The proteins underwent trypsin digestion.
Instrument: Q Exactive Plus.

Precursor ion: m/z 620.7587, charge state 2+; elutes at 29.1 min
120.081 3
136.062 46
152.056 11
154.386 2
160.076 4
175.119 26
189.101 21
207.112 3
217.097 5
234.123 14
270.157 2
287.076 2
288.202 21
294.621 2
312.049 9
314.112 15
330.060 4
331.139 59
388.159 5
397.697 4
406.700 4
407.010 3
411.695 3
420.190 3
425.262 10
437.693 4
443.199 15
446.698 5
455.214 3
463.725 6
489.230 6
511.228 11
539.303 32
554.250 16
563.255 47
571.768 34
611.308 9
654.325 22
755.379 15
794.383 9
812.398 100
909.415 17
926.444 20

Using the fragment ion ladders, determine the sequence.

From precursor m/z 620.7587 and charge 2+, the neutral mass comes to 1239.503 Da.

From a start of water plus a proton (19.018), the y ions read from the C-terminal end:
y1 175.119: +156.101 = R
y2 288.202: +113.083 = L/I
y3 425.262: +137.060 = H
y4 539.303: +114.041 = N
y5 654.325: +115.022 = D
y6 755.379: +101.054 = T
y7 812.398: +57.019 = G
y8 926.444: +114.046 = N
Subtract the last y ion from the whole peptide (MH+): 314.07 = a stretch of undetermined residues

These steps get as far as <314.07>NGTDNHLR, leaving the gaps open. Each L may be isoleucine.

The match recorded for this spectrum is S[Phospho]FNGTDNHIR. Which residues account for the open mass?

S[Phospho]F accounts for the 314.07 gap (calc. 314.067).
Total: 1239.503 Da calculated, 1239.503 Da from the precursor.

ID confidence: very strong
Interpreted peaks: imm. F at 120.081 | y1 at 175.119 | b2-H3PO4 at 217.097 | a2 at 287.076 | y2 at 288.202 | b3-H3PO4 at 331.139 | b4-H3PO4 at 388.159 | y7-H2O++ at 397.697 | y7++ at 406.700 | int FNGT at 420.190 | y3 at 425.262 | y8-NH3++ at 455.214 | y8++ at 463.725 | y4 at 539.303 | precursor-H3PO4++ at 571.768 | y5 at 654.325 | y6 at 755.379 | y7-H2O at 794.383 | y7 at 812.398 | y8-NH3 at 909.415 | y8 at 926.444